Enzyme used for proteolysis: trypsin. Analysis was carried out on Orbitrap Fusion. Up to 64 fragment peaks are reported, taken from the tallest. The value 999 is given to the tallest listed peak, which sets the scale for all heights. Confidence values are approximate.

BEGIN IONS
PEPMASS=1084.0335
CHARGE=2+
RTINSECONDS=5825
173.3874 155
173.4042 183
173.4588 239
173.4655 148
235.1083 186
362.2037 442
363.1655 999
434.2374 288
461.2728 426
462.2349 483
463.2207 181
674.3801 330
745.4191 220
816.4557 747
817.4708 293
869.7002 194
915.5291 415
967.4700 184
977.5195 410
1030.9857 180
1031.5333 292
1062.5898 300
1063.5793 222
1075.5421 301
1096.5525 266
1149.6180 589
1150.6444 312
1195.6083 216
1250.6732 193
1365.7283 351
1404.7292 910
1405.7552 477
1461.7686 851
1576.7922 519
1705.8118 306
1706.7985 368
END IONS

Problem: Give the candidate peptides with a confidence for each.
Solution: YAQVEDGPGTSFVAANVVNTK
Estimated probability: 99%
Close rivals: none close

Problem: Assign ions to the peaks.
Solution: {"362.2037": "y3", "461.2728": "y4", "674.3801": "y6", "745.4191": "y7", "816.4557": "y8", "915.5291": "y9", "1062.5898": "y10", "1149.6180": "y11", "1250.6732": "y12", "1404.7292": "y14", "1461.7686": "y15", "1576.7922": "y16", "1705.8118": "y17", "235.1083": "b2", "363.1655": "b3", "462.2349": "b4", "1706.7985": "b17", "434.2374": "a4"}

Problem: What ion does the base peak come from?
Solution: The signal at m/z 363.1655 is annotated b3: the first 3 residues (YAQ), charge 1+.

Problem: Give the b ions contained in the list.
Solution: b2, b3, b4 and b17.

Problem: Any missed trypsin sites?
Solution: The peptide contains none.

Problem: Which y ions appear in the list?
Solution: y3, y4, y6, y7, y8, y9, y10, y11, y12, y14, y15, y16 and y17.